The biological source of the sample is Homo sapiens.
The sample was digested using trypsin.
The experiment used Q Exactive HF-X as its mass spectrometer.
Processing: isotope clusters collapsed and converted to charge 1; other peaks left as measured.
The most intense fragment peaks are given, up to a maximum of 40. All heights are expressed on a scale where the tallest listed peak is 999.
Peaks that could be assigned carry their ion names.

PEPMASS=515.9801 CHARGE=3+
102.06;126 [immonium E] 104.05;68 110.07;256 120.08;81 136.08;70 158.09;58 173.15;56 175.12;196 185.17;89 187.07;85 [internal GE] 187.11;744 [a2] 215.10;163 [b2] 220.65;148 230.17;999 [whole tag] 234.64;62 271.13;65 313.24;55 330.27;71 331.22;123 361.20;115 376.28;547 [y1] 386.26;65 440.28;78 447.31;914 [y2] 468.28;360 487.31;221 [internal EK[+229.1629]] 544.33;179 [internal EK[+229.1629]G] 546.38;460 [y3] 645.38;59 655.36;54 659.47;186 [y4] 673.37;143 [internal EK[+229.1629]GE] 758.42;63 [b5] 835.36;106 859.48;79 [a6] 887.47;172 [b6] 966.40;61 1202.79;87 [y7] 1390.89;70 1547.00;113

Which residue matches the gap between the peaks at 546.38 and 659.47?
gap=113.09; residue=leucine or isoleucine (L/I); residue mass=113.08

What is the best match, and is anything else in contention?
1. DVEK[+229.1629]GELVAK[+229.1629] | firm

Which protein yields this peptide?
Retinol dehydrogenase 11 (RDH11, Q8TC12), residues 74 to 83.